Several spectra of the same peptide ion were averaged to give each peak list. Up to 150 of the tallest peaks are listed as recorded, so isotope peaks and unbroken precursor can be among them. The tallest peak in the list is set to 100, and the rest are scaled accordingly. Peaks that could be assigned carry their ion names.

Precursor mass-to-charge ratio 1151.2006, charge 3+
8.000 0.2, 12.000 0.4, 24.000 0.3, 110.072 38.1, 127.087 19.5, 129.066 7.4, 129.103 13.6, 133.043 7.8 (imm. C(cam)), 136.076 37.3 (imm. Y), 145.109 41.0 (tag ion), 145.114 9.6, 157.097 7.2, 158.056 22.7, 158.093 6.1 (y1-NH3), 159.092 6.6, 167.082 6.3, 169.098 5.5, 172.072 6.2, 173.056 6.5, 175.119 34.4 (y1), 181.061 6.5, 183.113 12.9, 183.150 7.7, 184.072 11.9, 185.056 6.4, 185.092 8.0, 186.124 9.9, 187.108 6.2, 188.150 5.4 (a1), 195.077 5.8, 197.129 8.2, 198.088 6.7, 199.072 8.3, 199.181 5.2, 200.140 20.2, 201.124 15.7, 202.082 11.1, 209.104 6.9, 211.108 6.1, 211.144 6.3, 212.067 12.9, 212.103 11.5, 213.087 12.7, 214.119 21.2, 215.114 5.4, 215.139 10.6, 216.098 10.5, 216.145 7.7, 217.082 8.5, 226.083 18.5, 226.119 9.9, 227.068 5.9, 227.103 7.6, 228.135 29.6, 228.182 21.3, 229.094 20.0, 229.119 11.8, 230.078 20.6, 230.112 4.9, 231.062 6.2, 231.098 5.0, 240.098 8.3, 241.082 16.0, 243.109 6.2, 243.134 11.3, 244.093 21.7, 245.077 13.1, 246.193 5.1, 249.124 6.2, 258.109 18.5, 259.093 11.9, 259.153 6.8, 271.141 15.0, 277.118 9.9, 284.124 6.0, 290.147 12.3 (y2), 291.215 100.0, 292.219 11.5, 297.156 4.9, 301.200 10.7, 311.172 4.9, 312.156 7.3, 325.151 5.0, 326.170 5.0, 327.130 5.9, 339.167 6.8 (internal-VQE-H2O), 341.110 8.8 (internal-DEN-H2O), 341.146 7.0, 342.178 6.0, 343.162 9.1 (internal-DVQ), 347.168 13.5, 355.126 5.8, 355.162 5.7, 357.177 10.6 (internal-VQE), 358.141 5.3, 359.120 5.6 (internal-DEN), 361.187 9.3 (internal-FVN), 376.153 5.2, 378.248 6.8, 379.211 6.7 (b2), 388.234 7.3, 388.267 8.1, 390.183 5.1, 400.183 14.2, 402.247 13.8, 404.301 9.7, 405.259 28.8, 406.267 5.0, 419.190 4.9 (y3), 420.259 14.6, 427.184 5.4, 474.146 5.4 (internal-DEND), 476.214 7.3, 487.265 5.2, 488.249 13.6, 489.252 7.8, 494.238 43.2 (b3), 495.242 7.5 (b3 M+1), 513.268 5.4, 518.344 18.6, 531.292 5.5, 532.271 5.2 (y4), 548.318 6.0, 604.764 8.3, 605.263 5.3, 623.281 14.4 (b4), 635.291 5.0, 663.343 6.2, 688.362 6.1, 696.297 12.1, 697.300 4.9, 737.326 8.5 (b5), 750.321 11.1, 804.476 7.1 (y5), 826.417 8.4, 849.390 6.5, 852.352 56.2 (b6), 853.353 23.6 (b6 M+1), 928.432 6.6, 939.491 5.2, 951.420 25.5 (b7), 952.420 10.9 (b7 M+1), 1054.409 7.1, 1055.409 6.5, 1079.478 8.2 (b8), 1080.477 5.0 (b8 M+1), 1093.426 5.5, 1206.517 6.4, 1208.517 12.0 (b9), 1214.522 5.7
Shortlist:
#1 (itraq4)-AYDENDVQEFVNLC(cam)SSTC(cam)EIEK(itraq4)LEDR	90%
Modifications: an iTRAQ 4-plex tag on the N-terminus, carbamidomethylation on C14, carbamidomethylation on C18 and an iTRAQ 4-plex tag on K22
Formula: C139[13C]6H227N37[15N]2O54S2
Theoretical neutral mass: 3450.5799 Da
Backbone bonds with an ion: 13 of 25
Order taken from the database: A1-Y2, F10-E21

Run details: The origin of the sample is Plasmodium falciparum. The experiment used HCD for fragmentation.